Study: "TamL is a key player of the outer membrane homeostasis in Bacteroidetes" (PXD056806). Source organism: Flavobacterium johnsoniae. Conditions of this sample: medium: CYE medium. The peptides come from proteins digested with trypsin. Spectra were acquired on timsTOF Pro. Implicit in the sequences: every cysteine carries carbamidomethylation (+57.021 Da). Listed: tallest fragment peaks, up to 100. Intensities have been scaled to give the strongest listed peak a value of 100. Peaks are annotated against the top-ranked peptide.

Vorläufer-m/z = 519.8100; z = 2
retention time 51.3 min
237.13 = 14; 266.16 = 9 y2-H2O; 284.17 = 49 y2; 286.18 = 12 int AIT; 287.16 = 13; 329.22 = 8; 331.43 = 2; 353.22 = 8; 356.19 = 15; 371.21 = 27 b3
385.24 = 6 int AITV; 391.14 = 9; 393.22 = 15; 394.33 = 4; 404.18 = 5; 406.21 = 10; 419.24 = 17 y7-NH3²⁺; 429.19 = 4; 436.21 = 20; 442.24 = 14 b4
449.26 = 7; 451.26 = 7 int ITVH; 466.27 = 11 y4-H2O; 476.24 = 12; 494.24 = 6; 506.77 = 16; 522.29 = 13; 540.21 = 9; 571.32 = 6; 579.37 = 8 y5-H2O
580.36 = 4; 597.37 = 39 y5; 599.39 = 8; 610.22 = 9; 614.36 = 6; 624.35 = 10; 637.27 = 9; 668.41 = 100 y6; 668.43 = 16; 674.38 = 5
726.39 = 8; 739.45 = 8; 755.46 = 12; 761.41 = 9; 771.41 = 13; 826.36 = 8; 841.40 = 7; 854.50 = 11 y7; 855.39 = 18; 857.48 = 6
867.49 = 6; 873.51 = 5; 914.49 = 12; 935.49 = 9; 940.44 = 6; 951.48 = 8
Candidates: {"LAWAITVHK": "99%"}
Modified residues: none | Elemental formula: C50H79N13O11 | Precursor mass error: +3.1 ppm | Cleavages seen: 4 of 8 | Precursor neutral mass: 1037.605 Da